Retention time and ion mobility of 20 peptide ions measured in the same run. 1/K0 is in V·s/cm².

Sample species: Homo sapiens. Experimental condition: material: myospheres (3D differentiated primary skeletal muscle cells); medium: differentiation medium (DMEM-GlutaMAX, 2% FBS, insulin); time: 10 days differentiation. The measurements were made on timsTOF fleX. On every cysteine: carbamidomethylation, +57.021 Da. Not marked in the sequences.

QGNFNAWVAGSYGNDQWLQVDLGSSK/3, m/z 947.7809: 38.5 min, 1/K0 0.982
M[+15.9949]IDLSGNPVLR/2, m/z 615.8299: 26.5 min, 1/K0 0.863
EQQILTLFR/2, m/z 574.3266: 33.9 min, 1/K0 0.873
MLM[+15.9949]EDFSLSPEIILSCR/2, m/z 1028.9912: 41.1 min, 1/K0 1.159
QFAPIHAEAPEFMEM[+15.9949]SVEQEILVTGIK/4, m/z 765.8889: 39.9 min, 1/K0 0.996
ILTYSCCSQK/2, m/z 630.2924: 13.3 min, 1/K0 0.891
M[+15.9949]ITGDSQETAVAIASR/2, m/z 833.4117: 20.0 min, 1/K0 1.011
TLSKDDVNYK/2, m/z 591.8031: 9.1 min, 1/K0 0.893
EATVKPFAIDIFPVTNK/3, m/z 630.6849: 35.4 min, 1/K0 0.883
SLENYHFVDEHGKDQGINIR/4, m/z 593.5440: 20.7 min, 1/K0 0.860
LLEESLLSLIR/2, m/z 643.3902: 41.6 min, 1/K0 0.920
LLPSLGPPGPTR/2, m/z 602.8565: 26.2 min, 1/K0 0.868
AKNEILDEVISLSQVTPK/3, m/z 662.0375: 37.9 min, 1/K0 0.898
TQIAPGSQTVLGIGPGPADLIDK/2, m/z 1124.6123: 35.1 min, 1/K0 1.219
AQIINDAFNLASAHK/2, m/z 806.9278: 28.8 min, 1/K0 1.054
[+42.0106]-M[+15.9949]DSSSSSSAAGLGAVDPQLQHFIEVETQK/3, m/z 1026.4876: 39.5 min, 1/K0 1.116
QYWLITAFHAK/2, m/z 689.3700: 33.1 min, 1/K0 0.984
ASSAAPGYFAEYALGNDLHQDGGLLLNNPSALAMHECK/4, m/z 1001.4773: 37.0 min, 1/K0 1.155
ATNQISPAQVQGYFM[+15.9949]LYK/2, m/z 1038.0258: 34.8 min, 1/K0 1.159
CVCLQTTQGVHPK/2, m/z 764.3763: 12.0 min, 1/K0 1.031